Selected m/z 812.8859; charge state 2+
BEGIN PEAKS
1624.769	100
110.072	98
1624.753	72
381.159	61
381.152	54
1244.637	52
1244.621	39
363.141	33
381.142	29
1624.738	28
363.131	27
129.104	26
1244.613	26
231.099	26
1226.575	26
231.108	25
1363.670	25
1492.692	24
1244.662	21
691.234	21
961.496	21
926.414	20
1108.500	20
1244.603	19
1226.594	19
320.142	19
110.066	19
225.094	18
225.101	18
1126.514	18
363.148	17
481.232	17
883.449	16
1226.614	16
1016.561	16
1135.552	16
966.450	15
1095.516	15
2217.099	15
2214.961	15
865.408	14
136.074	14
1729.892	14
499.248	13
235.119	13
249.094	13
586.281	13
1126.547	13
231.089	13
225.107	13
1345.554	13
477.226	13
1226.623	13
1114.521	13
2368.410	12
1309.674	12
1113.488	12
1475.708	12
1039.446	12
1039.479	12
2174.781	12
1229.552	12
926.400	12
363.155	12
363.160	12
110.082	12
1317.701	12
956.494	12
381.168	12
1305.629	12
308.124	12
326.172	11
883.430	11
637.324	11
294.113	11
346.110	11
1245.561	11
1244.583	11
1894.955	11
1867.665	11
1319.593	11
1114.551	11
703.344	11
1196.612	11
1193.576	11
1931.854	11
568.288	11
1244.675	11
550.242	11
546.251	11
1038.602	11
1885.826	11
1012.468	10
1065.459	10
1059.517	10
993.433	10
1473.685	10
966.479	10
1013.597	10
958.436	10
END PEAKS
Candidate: DQHPIDGYLSHTEL (confidence 90%)
Monoisotopic mass: 1623.7529 Da
Mass error: +2.7 ppm
Explained intensity: 27%
Backbone bonds with an ion: 4 of 13
From protein: SPARC (SPARC, P09486)
Organism: Homo sapiens
Fragment assignments:
- 499.25: y4
- 586.28: y5
- 1244.61: y11
- 381.15: b3
- 926.40: b8
- 1039.48: b9
- 1126.51: b10
- 481.23: y4-H2O
- 1226.61: y11-H2O
- 1363.67: y12-H2O
- 1492.69: y13-NH3
- 363.14: b3-H2O
- 1108.50: b10-H2O
- 1245.56: b11-H2O
- 1624.75: precursor
- 326.17: int. PID
- 546.25: int. PIDGY
- 110.07: Imm-H
- 136.07: Imm-Y

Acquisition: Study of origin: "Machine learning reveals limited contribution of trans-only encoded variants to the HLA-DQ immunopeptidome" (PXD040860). Species of origin: Homo sapiens. Recorded for this sample: run type: fraction series; strain: IHW09100; material: HLA-homozygous B lymphoblastoid cells; medium: RPMI with 15% fetal bovine serum and sodium pyruvate; extract: HLA-DQ-bound peptides (SPVL3 antibody affinity eluate); fraction: RP-HPLC fraction 21. Sample preparation did not include digestion with a protease. Mass spectrometer used: TripleTOF 5600.